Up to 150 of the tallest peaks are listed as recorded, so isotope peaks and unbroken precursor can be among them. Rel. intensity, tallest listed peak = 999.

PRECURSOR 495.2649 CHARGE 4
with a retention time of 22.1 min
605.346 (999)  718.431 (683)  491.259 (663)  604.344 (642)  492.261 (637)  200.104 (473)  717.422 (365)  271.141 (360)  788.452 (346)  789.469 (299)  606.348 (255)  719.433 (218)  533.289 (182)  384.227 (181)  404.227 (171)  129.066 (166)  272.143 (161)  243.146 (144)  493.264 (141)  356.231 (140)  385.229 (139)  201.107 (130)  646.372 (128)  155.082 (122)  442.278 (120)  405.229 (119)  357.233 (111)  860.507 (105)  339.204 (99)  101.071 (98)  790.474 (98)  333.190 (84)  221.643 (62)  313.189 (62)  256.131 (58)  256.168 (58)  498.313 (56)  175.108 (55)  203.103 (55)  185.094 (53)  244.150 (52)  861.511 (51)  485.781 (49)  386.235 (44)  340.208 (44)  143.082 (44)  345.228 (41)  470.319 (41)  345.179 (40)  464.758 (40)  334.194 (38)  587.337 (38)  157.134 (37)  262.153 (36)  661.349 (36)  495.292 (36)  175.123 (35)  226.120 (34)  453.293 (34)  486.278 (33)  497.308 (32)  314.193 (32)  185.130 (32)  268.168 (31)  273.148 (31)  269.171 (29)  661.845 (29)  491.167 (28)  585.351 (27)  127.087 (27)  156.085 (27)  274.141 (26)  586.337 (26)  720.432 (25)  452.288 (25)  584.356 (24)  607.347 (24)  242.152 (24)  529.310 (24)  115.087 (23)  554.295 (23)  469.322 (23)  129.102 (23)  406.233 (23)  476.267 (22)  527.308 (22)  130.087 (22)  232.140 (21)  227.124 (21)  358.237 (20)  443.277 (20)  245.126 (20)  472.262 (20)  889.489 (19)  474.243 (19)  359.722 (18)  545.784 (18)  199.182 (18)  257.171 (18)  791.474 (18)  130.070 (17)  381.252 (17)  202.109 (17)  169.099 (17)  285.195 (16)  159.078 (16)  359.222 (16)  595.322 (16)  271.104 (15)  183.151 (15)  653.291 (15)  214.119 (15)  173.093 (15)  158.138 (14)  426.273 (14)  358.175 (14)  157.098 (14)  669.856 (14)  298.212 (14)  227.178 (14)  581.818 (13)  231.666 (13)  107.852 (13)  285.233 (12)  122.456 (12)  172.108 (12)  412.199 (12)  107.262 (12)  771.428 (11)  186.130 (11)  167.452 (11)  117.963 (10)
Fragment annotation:
175.123	y1
232.140	y2
345.228	y3
442.278	y4
221.643	y4²⁺
529.310	y5
159.078	b2
653.291	b6
554.295	b10²⁺
661.349	b12²⁺
545.784	b10-NH3²⁺
595.322	b11-NH3²⁺
101.071	imm. Q
443.277	y4 isotope
661.845	b12²⁺ isotope
Candidate: GTEHLDKVINVDQSPIGR, probability 90%
Modifications: none
Molecular formula: C84H140N26O29
Monoisotopic mass: 1977.0280 Da
Error: +1.3 ppm
Intensity explained: 5%
Backbone bonds with an ion: 9 of 17
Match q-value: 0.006
Source protein: UvrABC system protein A (uvrA, A0A1M6C3E3)
Protein positions: 673-690
Stretches of unproven order: G1-T2, E3-D6, K7-N10, V11-D12
Probable second peptide in the scan: GAAALLSAASR (2+, m/z 494.29): b2 129.066, b3 200.104, y2 262.153, b4 271.141, y3 333.190, b5 384.227, y4 404.227, y5 491.259, b6 497.308, y6 604.344

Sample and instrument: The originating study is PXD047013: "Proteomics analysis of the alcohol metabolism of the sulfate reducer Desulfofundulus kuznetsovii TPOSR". The biological source of the sample is Desulfofundulus sp. TPOSR. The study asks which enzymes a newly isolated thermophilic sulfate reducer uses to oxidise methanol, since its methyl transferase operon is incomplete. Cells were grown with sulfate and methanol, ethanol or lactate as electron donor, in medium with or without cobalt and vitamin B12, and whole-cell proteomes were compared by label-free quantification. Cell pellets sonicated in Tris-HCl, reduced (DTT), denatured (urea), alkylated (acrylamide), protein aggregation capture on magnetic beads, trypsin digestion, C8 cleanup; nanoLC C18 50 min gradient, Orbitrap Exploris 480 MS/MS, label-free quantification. The sample: strain: TPOSR (DSM 110707); genome: GCF_011393055.1; material: cells; treatment: lactate (20 mM) as electron donor; time: mid-exponential phase. For digestion, trypsin was used. MS instrument: Orbitrap Exploris 480 | fragmentation: HCD.